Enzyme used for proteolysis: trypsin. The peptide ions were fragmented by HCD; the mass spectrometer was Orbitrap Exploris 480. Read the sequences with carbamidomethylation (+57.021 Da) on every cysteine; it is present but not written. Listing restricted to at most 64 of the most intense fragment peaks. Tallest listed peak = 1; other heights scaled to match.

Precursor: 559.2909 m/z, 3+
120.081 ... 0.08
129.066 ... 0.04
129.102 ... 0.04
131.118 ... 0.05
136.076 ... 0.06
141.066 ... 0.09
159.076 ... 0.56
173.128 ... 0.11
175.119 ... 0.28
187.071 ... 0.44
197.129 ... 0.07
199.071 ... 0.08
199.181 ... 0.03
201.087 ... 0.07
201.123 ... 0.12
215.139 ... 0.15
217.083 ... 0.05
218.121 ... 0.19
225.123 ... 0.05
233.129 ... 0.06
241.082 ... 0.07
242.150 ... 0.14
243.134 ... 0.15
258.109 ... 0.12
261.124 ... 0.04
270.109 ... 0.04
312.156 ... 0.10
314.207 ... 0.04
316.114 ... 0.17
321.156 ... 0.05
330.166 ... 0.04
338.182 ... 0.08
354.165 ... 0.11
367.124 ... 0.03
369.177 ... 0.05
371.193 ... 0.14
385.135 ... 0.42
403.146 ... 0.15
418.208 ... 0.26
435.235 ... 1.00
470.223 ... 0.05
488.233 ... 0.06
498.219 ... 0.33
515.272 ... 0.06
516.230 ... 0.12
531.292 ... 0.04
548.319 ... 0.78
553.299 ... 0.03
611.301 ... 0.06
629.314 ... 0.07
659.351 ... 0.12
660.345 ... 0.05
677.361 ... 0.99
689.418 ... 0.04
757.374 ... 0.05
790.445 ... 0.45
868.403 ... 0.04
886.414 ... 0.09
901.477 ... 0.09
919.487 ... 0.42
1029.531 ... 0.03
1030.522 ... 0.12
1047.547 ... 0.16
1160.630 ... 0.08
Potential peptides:
1) DAESILQELELPYR 99%
Formula: C74H118N18O26
Precursor mass error: +2.6 ppm
Bonds covered: 12 of 13
Precursor neutral mass: 1674.851 Da
Ions assigned: 136.076 = immonium Y, 159.076 = a2, 173.128 = internal SI-CO, 175.119 = y1, 187.071 = b2, 199.071 = internal ES-H2O, 201.087 = internal AE, 201.123 = internal SI, 215.139 = internal EL-CO, 217.083 = internal ES, 218.121 = y3^2+, 225.123 = internal EL-H2O, 233.129 = internal PY-CO, 242.150 = internal LQ, 243.134 = internal EL, 258.109 = internal QE, 261.124 = internal PY, 312.156 = internal ESI-H2O, 314.207 = internal SIL, 316.114 = b3, 321.156 = y2-NH3, 330.166 = internal ESI, 338.182 = y2, 371.193 = internal LQE, 385.135 = b4-H2O, 403.146 = b4, 418.208 = y3-NH3, 435.235 = y3, 488.233 = a5, 498.219 = b5-H2O, 515.272 = y8-H2O^2+, 516.230 = b5, 531.292 = y4-NH3, 548.319 = y4, 611.301 = b6-H2O, 629.314 = b6, 659.351 = y5-H2O, 677.361 = y5, 757.374 = b7, 790.445 = y6, 868.403 = b8-H2O, 886.414 = b8, 901.477 = y7-H2O, 919.487 = y7, 1029.531 = y8-H2O, 1030.522 = y8-NH3, 1047.547 = y8, 1160.630 = y9